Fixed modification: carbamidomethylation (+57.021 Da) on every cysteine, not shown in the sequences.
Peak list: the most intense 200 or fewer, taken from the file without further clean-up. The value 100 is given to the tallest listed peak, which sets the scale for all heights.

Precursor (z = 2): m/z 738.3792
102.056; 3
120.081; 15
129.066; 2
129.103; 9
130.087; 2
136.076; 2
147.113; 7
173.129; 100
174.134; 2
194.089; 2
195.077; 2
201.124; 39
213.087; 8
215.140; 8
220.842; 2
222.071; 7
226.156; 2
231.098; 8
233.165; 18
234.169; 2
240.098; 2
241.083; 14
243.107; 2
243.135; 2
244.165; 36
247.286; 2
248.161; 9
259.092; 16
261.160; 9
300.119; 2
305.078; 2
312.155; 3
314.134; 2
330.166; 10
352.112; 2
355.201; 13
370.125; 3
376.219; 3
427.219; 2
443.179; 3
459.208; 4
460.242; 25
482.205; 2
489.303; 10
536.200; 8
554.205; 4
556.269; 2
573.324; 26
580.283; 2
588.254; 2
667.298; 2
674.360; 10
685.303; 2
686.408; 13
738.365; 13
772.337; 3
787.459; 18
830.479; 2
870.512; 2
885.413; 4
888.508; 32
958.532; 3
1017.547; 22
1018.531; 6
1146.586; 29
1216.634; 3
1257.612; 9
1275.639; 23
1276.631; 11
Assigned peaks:
102.056 → imm(E)
129.103 → y1-H2O
130.087 → y1-NH3
147.113 → y1
173.129 → a2
174.134 → a2 M+1
201.124 → b2
213.087 → internal ET-H2O
215.140 → internal TI
226.156 → y2-H2O
231.098 → internal ET
241.083 → internal EE-H2O
243.135 → internal LE
244.165 → y2
259.092 → internal EE
312.155 → b3-H2O
314.134 → internal SEP
330.166 → b3
355.201 → y3-H2O
427.219 → internal LSEP
459.208 → b4
460.242 → y4
573.324 → y5
588.254 → b5
686.408 → y6
772.337 → b7-H2O
787.459 → y7
885.413 → b8-H2O
888.508 → y8
1017.547 → y9
1146.586 → y10
1257.612 → y11-H2O
1275.639 → y11
Top hit: SLEEETTILSEPK [99%]
Modifications: none
Precursor error: +2.4 ppm
From protein: GB1/RHD3-type G domain-containing protein (SEY1, A0A8S8ZF01)
Measured neutral mass: 1474.744 Da

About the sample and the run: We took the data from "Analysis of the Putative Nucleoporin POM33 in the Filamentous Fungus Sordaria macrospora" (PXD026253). The sample derives from Sordaria macrospora. Sample details: material: mycelium; medium: biomalt maize medium (BMM), liquid; time: 3 days growth; extract: anti-TagRFP-T pulldown, in-gel tryptic digest. Enzyme used for proteolysis: trypsin. The peptides were measured on Q Exactive HF. Fragments with a clear isotope pattern were recalculated as singly charged ions.